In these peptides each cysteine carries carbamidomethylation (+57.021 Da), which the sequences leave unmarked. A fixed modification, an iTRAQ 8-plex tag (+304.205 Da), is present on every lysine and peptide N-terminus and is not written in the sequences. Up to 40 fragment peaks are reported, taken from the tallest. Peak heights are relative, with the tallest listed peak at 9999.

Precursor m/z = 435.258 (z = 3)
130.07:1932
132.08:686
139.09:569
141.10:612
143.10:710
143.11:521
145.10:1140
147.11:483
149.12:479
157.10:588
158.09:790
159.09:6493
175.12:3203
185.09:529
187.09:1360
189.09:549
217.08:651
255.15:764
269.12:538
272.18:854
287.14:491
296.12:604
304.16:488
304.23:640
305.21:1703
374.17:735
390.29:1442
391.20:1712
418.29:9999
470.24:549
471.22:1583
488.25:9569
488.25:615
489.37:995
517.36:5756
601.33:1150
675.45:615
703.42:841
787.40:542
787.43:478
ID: LVWIPSER (confident, 99%)
Modifications: only the fixed ones; Formula: C54[13C]7H98N15[15N]O15; Calculated monoisotopic mass: 1302.7603 Da; Intensity explained: 76%; Bonds covered: 7 of 7; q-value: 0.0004; Protein's organism: Felis catus; Neutral mass: 1302.752 Da; Residues the ladder does not order: none
Peak identities: 175.12 is y1, 304.16 is y2, 391.20 is y3, 488.25 is y4, 601.33 is y5, 787.40 is y6, 418.29 is b1, 517.36 is b2, 158.09 is y1-NH3, 287.14 is y2-NH3, 374.17 is y3-NH3, 470.24 is y4-H2O, 471.22 is y4-NH3, 390.29 is a1, 489.37 is a2, 675.45 is a3, 157.10 is PS-CO internal, 185.09 is PS internal, 189.09 is SE-CO internal, 217.08 is SE internal, 159.09 is imm(W)

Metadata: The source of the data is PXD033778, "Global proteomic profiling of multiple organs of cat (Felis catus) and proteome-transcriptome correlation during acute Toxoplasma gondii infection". The origin of the sample is Felis catus. The proteins had been digested by trypsin. Mass spectrometer: TripleTOF 5600.